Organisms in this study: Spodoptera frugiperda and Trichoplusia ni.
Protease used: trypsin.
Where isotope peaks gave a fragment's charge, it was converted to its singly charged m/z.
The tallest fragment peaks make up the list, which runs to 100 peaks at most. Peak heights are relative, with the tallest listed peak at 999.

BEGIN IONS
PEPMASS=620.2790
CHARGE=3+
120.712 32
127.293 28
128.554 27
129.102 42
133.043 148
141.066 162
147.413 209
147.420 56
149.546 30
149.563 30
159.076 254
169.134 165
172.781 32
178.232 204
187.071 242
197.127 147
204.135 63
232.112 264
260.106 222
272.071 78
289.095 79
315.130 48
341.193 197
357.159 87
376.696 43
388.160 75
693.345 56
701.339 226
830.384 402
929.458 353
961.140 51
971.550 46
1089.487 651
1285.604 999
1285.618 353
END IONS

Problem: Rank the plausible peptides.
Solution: GEQC[Carbamidomethyl]VPVC[Carbamidomethyl]VESC[Carbamidomethyl]IHGK, 99%

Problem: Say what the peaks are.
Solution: y1-H2O (129.10) | immonium C(cam) (133.04) | a2 (159.08) | int(VP-CO) (169.13) | b2 (187.07) | int(VP) (197.13) | y2 (204.14) | int(C[Carbamidomethyl]V-CO) (232.11) | int(C[Carbamidomethyl]V) (260.11) | int(QC[Carbamidomethyl]) (289.10) | b3 (315.13) | y3 (341.19) | int(C[Carbamidomethyl]VP) (357.16) | y6 (701.34) | y7 (830.38) | y8 (929.46) | y9 (1089.49) | y11 (1285.60)

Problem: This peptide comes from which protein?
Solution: LOW QUALITY PROTEIN: protein draper-like (LOC113500799, A0A7E5WA27, Trichoplusia ni), residues 93 to 108.

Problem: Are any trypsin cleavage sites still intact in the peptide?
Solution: None.

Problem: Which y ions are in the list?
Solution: y2, y3, y6, y7, y8, y9 and y11.

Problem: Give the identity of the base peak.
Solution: Peak m/z 1285.604 -> y11: the last 11 residues (PVCVESCIHGK), charge 1+.